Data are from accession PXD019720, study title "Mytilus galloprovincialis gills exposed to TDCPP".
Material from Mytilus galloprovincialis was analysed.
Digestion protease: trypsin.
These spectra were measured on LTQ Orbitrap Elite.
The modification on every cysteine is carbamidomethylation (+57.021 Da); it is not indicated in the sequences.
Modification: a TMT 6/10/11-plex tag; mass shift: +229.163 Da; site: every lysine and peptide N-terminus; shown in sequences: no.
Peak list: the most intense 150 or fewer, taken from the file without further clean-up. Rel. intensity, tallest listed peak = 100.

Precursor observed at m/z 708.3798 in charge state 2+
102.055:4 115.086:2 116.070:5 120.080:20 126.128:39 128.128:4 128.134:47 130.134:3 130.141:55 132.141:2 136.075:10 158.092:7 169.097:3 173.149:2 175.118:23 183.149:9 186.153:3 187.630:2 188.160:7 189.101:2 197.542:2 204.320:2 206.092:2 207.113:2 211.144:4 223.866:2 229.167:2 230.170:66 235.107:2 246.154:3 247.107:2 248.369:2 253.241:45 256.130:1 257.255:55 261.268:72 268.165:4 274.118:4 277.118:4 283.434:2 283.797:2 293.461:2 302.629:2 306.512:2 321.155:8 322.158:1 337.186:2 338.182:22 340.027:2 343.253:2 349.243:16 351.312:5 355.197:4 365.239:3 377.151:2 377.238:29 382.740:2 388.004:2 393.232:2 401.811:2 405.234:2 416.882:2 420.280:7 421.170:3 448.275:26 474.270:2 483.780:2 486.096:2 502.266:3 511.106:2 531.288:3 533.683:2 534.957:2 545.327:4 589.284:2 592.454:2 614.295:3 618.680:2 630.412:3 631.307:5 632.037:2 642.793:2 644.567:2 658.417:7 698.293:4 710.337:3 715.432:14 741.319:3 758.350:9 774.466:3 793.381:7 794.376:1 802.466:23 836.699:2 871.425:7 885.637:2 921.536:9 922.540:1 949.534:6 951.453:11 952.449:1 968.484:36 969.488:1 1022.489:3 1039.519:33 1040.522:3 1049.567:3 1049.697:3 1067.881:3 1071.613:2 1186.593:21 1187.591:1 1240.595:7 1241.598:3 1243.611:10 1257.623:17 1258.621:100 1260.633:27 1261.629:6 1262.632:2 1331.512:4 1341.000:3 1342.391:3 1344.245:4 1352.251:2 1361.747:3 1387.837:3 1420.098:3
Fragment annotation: 175.118 is y1, 338.182 is y2, 614.295 is y4, 758.350 is y6, 871.425 is y7, 968.484 is y8, 1039.519 is y9, 377.238 is b1, 448.275 is b2, 545.327 is b3, 658.417 is b4, 715.432 is b5, 802.466 is b6, 949.534 is b7, 158.092 is y1-17, 321.155 is y2-17, 741.319 is y6-17, 951.453 is y8-17, 1022.489 is y9-17, 349.243 is a1, 420.280 is a2, 630.412 is a4, 774.466 is a6, 921.536 is a7, 268.165 is PIG internal, 355.197 is PIGS internal, 421.170 is GSFE internal, 502.266 is PIGSF internal, 631.307 is PIGSFE internal, 102.055 is imm. E, 120.080 is imm. F, 136.075 is imm. Y, 230.170 is whole tag, 126.128 is reporter, 128.128 is reporter, 128.134 is reporter, 130.134 is reporter, 130.141 is reporter, 322.158 is y2-17 13C, 922.540 is a7 13C, 952.449 is y8-17 13C, 969.488 is y8 13C, 1040.522 is y9 13C
Ranking: {"FAPIGSFEYR": "firm, 99%"}
Share of listed intensity explained: 51%
Protein: Splicing factor, proline- and glutamine-rich (MGAL_10B093700, A0A8B6G424)
Position in protein: 309-318
Residues the ladder does not order: none